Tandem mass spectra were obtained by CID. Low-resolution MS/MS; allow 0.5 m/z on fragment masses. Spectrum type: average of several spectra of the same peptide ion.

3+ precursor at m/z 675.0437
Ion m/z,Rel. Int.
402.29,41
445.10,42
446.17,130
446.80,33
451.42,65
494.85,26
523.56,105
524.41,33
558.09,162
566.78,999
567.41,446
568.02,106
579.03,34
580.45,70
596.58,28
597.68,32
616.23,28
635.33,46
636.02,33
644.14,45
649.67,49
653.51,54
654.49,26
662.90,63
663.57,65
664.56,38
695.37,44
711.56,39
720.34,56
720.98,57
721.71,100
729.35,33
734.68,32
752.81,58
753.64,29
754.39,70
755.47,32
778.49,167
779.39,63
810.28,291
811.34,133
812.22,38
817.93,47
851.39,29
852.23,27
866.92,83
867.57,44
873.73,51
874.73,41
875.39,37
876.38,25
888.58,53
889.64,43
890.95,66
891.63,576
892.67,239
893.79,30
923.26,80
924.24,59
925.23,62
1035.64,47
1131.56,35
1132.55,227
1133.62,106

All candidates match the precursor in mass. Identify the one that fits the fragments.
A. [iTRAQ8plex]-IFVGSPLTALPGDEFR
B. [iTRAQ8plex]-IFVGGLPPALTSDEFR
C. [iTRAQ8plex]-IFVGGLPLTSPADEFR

Final answer: B, [iTRAQ8plex]-IFVGGLPPALTSDEFR. Matches (b and y ions) = 4 for A, 11 for B and 9 for C.

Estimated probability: 99%
Peak labels: 451.42: y3; 558.09: y10-H2O^2+; 566.78: y10^2+; 754.39: y6; 755.47: y6 isotope; 778.49: b5; 779.39: b5 isotope; 867.57: y7; 891.63: b6; 892.67: b6 isotope; 1035.64: y9; 1132.55: y10; 1133.62: y10 isotope